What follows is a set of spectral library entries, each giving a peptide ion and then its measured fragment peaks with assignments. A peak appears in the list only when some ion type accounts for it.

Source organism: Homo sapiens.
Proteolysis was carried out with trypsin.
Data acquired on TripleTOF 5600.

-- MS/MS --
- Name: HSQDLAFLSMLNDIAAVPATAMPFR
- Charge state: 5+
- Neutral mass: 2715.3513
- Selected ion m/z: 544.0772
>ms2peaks
(86.099, 59) [imm. L/I];
(120.080, 50) [imm. F];
(210.129, 14) [y3²⁺];
(261.164, 22) [internal FL];
(270.147, 14) [internal PAT];
(343.165, 31) [internal LND];
(402.216, 18) [y3-NH3];
(419.246, 100) [y3];
(436.734, 22) [y8-H2O²⁺];
(445.734, 64) [y8²⁺];
(450.166, 18) [b4-H2O];
(468.179, 42) [b4];
(474.209, 27) [internal MLND];
(500.262, 20) [b9²⁺];
(550.289, 81) [y4];
(581.275, 27) [b5];
(621.321, 60) [y5];
(634.300, 31) [b6-H2O];
(652.296, 95) [b6];
(722.360, 68) [y6];
(736.852, 22) [b13²⁺];
(781.381, 22) [b7-H2O];
(793.396, 50) [y7];
(799.378, 63) [b7];
(873.427, 28) [y8-NH3];
(884.469, 19) [a8];
(890.463, 90) [y8];
(912.473, 51) [b8];
(981.476, 15) [b9-H2O];
(982.462, 22) [b9-NH3];
(1113.518, 9) [b10-NH3];
(1114.572, 10) [y11-NH3];
(1131.620, 15) [y11]
Probability: 99%

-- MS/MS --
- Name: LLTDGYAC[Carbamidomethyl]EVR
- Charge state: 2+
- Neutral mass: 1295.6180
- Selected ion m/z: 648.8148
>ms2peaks
(86.098, 100) [imm. L/I];
(136.076, 19) [imm. Y];
(199.182, 41) [a2];
(227.177, 78) [b2];
(274.183, 27) [y2];
(403.234, 16) [y3];
(526.724, 22) [y9-H2O²⁺];
(535.731, 17) [y9²⁺];
(563.267, 17) [y4];
(634.293, 28) [y5];
(639.820, 39) [prec-H2O²⁺];
(854.393, 44) [y7];
(969.407, 34) [y8];
(1052.445, 16) [y9-H2O];
(1070.460, 72) [y9]
Probability: 99%